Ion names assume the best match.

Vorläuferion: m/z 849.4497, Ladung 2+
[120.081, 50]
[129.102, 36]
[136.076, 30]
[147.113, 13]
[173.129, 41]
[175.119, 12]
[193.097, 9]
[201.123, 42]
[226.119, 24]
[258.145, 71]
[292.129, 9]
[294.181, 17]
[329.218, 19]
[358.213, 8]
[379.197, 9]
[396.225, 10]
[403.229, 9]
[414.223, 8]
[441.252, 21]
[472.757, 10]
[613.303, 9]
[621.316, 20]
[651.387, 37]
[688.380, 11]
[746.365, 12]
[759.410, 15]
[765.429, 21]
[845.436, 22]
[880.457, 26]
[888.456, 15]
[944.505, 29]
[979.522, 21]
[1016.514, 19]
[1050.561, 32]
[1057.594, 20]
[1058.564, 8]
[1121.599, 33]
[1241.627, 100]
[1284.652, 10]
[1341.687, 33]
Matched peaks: 147.11 y(1) +K | 294.18 y(2) +F | 441.25 y(3) +F | 651.39 y(5) +PI | 765.43 y(6) +N | 880.46 y(7) +D | 979.52 y(8) +V | 1050.56 y(9) +A | 1121.60 y(10) +A | 1284.65 y(11) +Y | 1341.69 y(12) +G | 201.12 b(2) +SL | 258.15 b(3) +G | 129.10 y(1)-H2O | 396.23 b(5)-H2O | 173.13 a(2) | 292.13 internal GYA | 358.21 internal PIF | 120.08 immonium F | 136.08 immonium Y
Candidates:
* SLGVGYAAVDNPIFFK (very high, 99%)
Mods: none
Monoisotopic mass: 1696.8825 Da
Precursor error: +1.4 ppm
Intensity explained: 60%
Backbone bonds with an ion: 13 of 15
Protein: proton-translocating NAD(P)(+) transhydrogenase (DPMN_022561, A0A9D4SBT4)
Location: 139-154
Measured neutral mass: 1696.885 Da

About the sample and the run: Species sampled: Dreissena rostriformis bugensis. Recorded for this sample: material: digestive gland. Proteins were proteolysed with trypsin. The measurements were made on Q Exactive HF-X.